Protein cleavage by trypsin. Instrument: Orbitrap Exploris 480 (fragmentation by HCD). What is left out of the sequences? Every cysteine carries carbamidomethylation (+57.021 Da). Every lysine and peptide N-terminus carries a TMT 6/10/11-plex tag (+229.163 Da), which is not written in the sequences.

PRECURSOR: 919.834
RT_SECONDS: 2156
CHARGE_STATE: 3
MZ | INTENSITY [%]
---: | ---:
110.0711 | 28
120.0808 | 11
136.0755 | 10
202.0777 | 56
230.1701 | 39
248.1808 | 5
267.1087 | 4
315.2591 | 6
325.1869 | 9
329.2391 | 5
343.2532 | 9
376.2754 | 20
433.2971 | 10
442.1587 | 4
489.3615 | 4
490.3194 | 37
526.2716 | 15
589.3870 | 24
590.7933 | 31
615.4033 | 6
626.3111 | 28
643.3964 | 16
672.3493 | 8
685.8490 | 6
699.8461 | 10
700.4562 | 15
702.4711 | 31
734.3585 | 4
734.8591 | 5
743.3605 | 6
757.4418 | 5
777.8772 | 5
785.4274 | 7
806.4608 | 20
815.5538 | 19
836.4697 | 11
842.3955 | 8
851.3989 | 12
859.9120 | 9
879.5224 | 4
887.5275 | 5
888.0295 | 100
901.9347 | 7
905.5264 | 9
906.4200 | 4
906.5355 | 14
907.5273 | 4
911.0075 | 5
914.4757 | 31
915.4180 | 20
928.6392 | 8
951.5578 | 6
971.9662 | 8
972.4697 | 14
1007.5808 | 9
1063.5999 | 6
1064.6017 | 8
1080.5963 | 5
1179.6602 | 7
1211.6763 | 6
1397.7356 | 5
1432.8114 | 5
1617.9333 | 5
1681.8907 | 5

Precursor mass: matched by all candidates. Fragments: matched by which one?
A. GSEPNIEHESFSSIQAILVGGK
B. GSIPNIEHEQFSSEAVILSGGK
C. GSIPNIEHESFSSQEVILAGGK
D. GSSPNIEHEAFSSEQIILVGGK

D

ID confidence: 0.99
Annotation: 110.0711: H immonium, 120.0808: F immonium, 230.1701: cleaved tag, 267.1087: internal EH, 325.1869: internal PNI, 376.2754: y1, 433.2971: y2, 490.3194: y3, 526.2716: b8++, 589.3870: y4, 590.7933: b9++, 626.3111: b10++, 672.3493: b5, 699.8461: b11++, 702.4711: y5, 734.3585: b12-H2O++, 734.8591: b12-H2O++ isotope, 743.3605: b12++, 757.4418: a6, 777.8772: b13-H2O++, 785.4274: b6, 815.5538: y6, 842.3955: b14-H2O++, 851.3989: b14++, 906.4200: b15-H2O++, 914.4757: b7, 928.6392: y7, 971.9662: b16++, 972.4697: b16++ isotope